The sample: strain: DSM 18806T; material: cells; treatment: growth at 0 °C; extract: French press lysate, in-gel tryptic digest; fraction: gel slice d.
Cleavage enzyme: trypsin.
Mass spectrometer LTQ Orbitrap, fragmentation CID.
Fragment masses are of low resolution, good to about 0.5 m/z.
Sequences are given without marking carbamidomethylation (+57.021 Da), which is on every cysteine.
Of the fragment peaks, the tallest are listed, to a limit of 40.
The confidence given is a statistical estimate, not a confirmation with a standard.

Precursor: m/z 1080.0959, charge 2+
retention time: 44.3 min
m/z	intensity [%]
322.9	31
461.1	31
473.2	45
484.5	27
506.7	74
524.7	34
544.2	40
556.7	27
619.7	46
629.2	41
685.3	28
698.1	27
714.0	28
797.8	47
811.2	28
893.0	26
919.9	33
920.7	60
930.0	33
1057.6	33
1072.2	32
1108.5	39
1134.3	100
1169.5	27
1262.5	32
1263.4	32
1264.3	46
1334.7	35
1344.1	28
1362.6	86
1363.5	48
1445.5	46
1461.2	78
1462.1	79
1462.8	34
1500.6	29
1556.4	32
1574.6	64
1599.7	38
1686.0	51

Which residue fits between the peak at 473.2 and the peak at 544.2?
The separation is 71.0, consistent with alanine (A) at residue mass 71.0.

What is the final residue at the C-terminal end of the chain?
K, lysine.

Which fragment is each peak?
{"473.2": "y4", "544.2": "y5 +A", "920.7": "y8 +NFD", "1134.3": "y10 +TL", "1263.4": "y11 +E", "1362.6": "y12 +V", "1574.6": "y14 +IV", "698.1": "b7", "1500.6": "b14", "893.0": "y16-H2O++", "1108.5": "b11-H2O", "1363.5": "y12 iso1"}

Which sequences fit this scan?
VAEGDLIVVETLNFDAPKTK, probability 99%

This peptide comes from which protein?
Large ribosomal subunit protein uL4 (rplD, A0A2T5IP90), residues 118 to 137.

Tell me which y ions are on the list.
y4, y5, y8, y10, y11, y12 and y14.